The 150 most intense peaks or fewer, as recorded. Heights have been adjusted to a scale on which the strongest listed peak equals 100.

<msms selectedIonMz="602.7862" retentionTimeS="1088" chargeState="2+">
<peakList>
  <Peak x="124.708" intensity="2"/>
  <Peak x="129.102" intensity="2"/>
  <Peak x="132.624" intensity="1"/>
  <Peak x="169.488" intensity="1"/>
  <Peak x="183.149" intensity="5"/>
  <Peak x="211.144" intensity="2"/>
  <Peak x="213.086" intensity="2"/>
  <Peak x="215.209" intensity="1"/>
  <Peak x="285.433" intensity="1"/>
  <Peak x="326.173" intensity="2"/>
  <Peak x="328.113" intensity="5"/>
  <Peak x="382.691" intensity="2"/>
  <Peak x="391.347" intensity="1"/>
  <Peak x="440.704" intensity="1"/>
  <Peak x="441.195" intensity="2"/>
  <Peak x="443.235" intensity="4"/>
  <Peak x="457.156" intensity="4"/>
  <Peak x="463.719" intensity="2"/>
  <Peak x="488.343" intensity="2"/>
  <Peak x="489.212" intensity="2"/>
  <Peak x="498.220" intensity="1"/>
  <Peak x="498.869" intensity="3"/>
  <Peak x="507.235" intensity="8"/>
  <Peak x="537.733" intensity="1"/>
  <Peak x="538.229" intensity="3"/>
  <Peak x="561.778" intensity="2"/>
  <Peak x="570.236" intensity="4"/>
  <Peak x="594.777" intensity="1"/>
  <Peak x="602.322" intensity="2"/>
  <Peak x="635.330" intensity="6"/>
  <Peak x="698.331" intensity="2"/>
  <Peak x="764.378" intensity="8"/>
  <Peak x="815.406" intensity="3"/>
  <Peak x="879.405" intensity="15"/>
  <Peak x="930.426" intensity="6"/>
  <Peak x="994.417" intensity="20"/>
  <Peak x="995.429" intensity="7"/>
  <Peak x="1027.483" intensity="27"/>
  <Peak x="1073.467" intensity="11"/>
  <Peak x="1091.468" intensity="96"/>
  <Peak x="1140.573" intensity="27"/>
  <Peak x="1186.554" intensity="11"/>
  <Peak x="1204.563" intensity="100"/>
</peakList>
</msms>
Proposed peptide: LPDDEKGRQM[+15.9949]
Match probability: 99%
Other contenders: none
Modifications: oxidation on M10; Elemental formula: C48H81N15O19S; Cleavages seen: 6 of 9; Source protein: Ubiquitin carboxyl-terminal hydrolase 2 (USP2, O75604); Protein's organism: Homo sapiens; Order not fixed by the main ion series: G7-M10
What each peak is: 507.235 -> y4, 635.330 -> y5, 764.378 -> y6, 382.691 -> y6++, 879.405 -> y7, 994.417 -> y8, 1091.468 -> y9, 211.144 -> b2, 326.173 -> b3, 441.195 -> b4, 570.236 -> b5, 698.331 -> b6, 443.235 -> y4-CH4SO, 815.406 -> y7-CH4SO, 930.426 -> y8-CH4SO, 489.212 -> y8-NH3++, 1027.483 -> y9-CH4SO, 1073.467 -> y9-H2O, 537.733 -> y9-NH3++, 183.149 -> a2, 1204.563 -> precursor, 213.086 -> PD internal, 328.113 -> PDD internal, 457.156 -> PDDE internal, 995.429 -> y8 M+1

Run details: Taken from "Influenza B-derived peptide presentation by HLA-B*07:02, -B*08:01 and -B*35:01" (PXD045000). In terms of species, the sample is from Homo sapiens. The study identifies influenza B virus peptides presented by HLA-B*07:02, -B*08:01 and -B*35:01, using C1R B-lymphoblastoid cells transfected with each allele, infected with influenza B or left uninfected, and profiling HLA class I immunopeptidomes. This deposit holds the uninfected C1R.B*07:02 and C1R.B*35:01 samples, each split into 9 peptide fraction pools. Sample conditions: strain: C1R.B*35:01; material: B-lymphoblastoid cells; genotype: transfected with HLA-B*35:01; treatment: uninfected; extract: HLA class I peptides immunopurified with W6/32 antibody; fraction: pool 6. Data were acquired on peptides that had not been treated with a protease. Spectrometer: Q Exactive.